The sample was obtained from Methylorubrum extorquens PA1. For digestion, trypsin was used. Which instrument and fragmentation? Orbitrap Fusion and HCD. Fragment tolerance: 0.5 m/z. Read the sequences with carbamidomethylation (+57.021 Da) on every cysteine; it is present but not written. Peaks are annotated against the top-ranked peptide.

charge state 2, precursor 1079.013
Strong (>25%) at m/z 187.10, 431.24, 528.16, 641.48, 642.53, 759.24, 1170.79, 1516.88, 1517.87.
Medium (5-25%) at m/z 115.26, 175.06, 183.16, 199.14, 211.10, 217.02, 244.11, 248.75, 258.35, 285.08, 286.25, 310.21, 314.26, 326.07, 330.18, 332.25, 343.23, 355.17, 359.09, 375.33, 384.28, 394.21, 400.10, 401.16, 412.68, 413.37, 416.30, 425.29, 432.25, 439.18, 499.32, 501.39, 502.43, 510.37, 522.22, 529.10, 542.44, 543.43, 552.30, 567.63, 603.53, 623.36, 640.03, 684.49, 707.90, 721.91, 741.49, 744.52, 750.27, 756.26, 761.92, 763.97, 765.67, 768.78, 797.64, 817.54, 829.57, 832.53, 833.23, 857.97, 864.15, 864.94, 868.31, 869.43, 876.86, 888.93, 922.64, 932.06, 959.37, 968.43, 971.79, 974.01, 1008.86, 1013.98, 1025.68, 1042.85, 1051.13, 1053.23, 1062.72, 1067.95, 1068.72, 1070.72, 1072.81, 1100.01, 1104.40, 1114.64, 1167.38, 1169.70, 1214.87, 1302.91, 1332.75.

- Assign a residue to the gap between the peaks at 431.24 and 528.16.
  The gap equals 96.92 and corresponds to proline (P), which has a residue mass of 97.05.

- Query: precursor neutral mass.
  It comes to 2156.011 Da, via (m/z − 1.00728) × 2.

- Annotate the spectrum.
  175.06: y1+
187.10: b2+
431.24: b4+
432.25: b4+ isotope
510.37: b5-H2O+
522.22: y4+
528.16: b5+
623.36: b6-H2O+
641.48: b6+
642.53: b6+ isotope
759.24: y13++
864.15: y15++
869.43: y7+
1068.72: y9+
1169.70: y10+
1332.75: y11+
1516.88: y13+

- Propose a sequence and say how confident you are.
    VSEDPLPSYTAQTFVDTMR (prob. 99%)

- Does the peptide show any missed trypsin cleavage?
  Count: 0.

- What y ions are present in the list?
  y1, y4, y7, y9, y10, y11, y13 and y15.

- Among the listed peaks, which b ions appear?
  b2, b4, b5 and b6.